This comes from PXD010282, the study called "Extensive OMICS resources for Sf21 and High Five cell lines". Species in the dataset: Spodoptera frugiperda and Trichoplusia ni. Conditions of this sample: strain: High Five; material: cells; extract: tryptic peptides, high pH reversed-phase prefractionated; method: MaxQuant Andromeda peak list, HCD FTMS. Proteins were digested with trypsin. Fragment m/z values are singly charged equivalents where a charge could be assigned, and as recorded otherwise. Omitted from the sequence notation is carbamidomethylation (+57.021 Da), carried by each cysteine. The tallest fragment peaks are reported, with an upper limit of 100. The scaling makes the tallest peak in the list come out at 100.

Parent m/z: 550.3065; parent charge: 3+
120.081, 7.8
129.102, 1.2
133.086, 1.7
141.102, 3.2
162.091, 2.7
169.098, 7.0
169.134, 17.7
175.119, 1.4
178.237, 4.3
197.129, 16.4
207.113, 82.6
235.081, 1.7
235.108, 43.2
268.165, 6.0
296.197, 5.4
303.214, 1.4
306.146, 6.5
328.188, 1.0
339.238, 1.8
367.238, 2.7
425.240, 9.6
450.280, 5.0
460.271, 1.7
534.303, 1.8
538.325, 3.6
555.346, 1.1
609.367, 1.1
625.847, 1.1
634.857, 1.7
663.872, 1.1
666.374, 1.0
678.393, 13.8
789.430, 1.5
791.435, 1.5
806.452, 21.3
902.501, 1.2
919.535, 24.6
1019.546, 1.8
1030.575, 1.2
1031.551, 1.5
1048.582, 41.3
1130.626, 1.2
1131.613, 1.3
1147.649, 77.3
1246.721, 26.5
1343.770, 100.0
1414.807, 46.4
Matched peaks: y2 at 303.214, y3 at 450.280, y5 at 678.393, y6 at 806.452, y7 at 919.535, y7++ at 460.271, y8 at 1048.582, y9 at 1147.649, y10 at 1246.721, y11 at 1343.770, y12 at 1414.807, b2 at 235.108, b3 at 306.146, y1-H2O at 129.102, y6-NH3 at 789.430, y8-H2O at 1030.575, y8-NH3 at 1031.551, y9-NH3 at 1130.626, y11-NH3++ at 663.872, a2 at 207.113, internal-AP-CO at 141.102, internal-AP at 169.098, internal-PV-CO at 169.134, internal-PV at 197.129, internal-APV at 268.165, internal-PVV at 296.197, internal-VVE at 328.188, internal-PVVE at 425.240, internal-PVVEL at 538.325, Imm-F at 120.081
Call: SFAPVVELQEVFRK
Assignment confidence: firm
Other candidates: none
PTMs: none
Precursor mass error: -0.5 ppm
Intensity explained: 95%
Backbone bonds with an ion: 10 of 13
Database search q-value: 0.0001
Species: Trichoplusia ni
Residues whose order the peaks leave open: S1-F2, E10-V11, R13-K14